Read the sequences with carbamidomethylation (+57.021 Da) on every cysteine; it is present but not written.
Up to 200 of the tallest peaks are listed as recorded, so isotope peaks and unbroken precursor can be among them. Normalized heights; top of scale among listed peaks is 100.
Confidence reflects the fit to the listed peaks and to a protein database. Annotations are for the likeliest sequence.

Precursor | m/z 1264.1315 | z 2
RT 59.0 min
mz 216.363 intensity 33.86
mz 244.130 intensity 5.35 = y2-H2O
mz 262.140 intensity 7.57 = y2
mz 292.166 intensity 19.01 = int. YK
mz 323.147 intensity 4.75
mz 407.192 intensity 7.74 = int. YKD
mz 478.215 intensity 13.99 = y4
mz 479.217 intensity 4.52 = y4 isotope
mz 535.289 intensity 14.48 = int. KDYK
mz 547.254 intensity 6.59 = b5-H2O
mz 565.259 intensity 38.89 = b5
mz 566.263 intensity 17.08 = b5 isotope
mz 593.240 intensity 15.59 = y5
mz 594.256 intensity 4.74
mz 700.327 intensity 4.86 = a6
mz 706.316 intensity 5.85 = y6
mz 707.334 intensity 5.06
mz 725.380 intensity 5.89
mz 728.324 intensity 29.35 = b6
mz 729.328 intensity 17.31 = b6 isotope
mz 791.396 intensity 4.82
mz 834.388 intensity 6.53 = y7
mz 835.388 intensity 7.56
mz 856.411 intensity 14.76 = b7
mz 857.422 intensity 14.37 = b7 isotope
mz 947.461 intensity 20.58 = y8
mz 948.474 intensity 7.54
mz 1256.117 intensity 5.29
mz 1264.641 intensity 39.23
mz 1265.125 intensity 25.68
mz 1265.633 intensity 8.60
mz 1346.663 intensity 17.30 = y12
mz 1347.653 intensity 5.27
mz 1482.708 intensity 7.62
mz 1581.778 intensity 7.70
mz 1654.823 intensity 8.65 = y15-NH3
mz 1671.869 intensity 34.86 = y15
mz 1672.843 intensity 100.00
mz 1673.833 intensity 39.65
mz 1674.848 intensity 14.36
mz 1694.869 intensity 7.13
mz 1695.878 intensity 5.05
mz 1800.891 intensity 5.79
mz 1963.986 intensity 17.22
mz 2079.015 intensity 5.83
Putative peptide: SAYKDYKPEVTAQVIQLDSEDK (probable)
Modified residues: none; Formula: C111H175N27O40; Explained intensity: 47%; Backbone bonds with an ion: 10 of 21; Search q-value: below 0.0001; Species: Streptococcus mutans; Order taken from the database: S1-D5, P8-V10, T11-V14, S19-E20, D21-K22

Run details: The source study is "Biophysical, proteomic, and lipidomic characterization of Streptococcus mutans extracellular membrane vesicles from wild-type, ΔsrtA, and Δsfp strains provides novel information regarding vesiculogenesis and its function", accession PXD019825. The sample was sourced from Streptococcus mutans serotype C. Experimental condition: material: cytoplasmic membrane; medium: Terleckyj defined medium; genotype: srtA deletion. The peptides come from proteins digested with trypsin. The mass spectrometer used for acquisition was Q Exactive HF.